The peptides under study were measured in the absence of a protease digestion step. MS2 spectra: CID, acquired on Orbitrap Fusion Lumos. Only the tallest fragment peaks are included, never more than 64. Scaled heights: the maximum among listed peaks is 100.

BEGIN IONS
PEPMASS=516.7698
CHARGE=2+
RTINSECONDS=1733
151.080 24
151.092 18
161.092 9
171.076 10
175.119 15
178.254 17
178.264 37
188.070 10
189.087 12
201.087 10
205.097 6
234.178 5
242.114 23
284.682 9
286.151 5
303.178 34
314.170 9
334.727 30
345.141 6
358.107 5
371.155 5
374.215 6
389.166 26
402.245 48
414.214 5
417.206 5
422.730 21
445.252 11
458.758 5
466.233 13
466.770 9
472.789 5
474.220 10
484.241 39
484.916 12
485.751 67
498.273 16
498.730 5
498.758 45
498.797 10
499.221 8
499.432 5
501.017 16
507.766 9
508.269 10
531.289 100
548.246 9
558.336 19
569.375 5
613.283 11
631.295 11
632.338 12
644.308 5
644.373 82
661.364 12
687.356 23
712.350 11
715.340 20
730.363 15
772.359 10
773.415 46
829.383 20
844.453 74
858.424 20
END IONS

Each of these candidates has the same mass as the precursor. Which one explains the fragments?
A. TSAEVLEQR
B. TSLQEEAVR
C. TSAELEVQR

Option: C; peptide: TSAELEVQR. How many b and y ions does each candidate match? 10 for A, 5 for B and 13 for C.

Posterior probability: 99%
Marked peaks:
531.289	y4
644.373	y5
844.453	y7
402.245	y3
773.415	y6
484.241	b5-18
303.178	y2
389.166	b4
242.114	b3-18
422.730	y7^2
858.424	b8
730.363	b7
175.119	y1
189.087	b2
613.283	b6-18
631.295	b6
712.350	b7-18
508.269	parent-18^2+i
201.087	internal AE
171.076	b2-18
161.092	a2
507.766	parent-18^2
314.170	internal AEL
414.214	y7-17^2
371.155	b4-18
286.151	y2-17
Probable second peptide in the scan: SSAEVIAQAR (2+, m/z 516.28): y3 374.215, y4 445.252, b5 474.220, y5 558.336